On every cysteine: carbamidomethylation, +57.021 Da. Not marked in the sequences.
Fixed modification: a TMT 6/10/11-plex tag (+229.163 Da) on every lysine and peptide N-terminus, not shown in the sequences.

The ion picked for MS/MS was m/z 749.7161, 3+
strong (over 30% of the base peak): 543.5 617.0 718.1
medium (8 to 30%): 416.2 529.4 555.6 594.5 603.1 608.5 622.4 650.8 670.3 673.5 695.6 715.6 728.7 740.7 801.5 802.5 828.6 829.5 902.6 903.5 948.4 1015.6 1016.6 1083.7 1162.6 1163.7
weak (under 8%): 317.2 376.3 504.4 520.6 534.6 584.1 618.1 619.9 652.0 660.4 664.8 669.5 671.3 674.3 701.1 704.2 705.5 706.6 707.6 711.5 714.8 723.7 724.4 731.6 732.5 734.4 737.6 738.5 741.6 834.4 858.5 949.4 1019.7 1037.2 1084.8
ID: DGW[Trp->Kynurenin]NQNHFITPVSTLER
Confidence: high, 85%
Next best: other (very low, 15%)
Molecular formula: C96[13C]4H152N27[15N]O31 | Mass error: -0.8 ppm | Backbone bonds with an ion: 8 of 16 | Protein match: Plakophilin-4 (Pkp4, Q68FH0) | Protein positions: 1003-1019
Matched peaks: b8++ at 617.0, b7++ at 543.5, b9++ at 673.5, y8 at 902.6, y7 at 801.5, y9 at 1015.6, y11++ at 650.8, y8 M+1 at 903.5, y10 at 1162.6, y10 M+1 at 1163.7, y14++ at 828.6, y7 M+1 at 802.5, b6 at 948.4, b16++ at 1037.2, a1 at 317.2, b6 M+1 at 949.4, b5 at 834.4

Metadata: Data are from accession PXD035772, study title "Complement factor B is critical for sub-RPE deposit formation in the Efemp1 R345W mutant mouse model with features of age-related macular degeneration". Sample organism: Mus musculus. Proteins were proteolysed with trypsin. Instrument = Orbitrap Fusion Lumos; fragmentation = CID. The fragment scans are low resolution (about ±0.5 m/z).